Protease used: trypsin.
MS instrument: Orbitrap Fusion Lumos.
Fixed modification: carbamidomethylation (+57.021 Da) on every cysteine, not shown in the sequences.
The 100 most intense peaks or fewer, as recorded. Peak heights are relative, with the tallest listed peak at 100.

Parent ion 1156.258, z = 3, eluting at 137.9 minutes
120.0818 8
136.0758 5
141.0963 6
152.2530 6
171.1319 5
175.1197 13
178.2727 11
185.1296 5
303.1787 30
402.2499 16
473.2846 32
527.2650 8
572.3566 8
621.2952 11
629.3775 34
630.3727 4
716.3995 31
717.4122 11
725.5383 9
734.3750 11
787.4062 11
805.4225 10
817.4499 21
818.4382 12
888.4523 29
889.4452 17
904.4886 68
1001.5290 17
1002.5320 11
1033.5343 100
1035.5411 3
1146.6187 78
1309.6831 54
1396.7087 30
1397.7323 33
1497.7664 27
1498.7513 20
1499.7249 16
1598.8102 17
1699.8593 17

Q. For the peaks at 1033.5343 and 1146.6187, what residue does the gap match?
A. With a residue mass of 113.0841, leucine or isoleucine (L/I) matches the gap of 113.0844.

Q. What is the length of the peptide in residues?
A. 35 residues long.

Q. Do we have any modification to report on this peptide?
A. Nope.

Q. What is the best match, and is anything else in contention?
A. ALFSDSLATIVGSVFGTTTTTSYIESTSGVAVGAR - firm

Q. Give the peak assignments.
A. {"1033.5343": "y11", "1146.6187": "y12", "904.4886": "y10", "1309.6831": "y13", "629.3775": "y7", "473.2846": "y5", "1396.7087": "y14", "303.1787": "y3", "888.4523": "b9-18", "1497.7664": "y15", "817.4499": "y9", "1699.8593": "y17", "1001.5290": "b10-18", "1598.8102": "y16", "402.2499": "y4", "175.1197": "y1", "787.4062": "b8-18", "1002.5320": "b10-18 iso1", "621.2952": "b6", "734.3750": "b7", "805.4225": "b8", "572.3566": "y6", "120.0818": "F immonium", "185.1296": "b2", "136.0758": "Y immonium"}

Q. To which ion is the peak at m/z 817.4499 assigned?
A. m/z 817.4499 is y9: the last 9 residues (TSGVAVGAR), charge 1+.

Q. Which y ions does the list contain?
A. y1, y3, y4, y5, y6, y7, y9, y10, y11, y12, y13, y14, y15, y16 and y17.

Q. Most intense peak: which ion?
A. The identity of the m/z 1033.5343 peak is y11: the last 11 residues (ESTSGVAVGAR), charge 1+.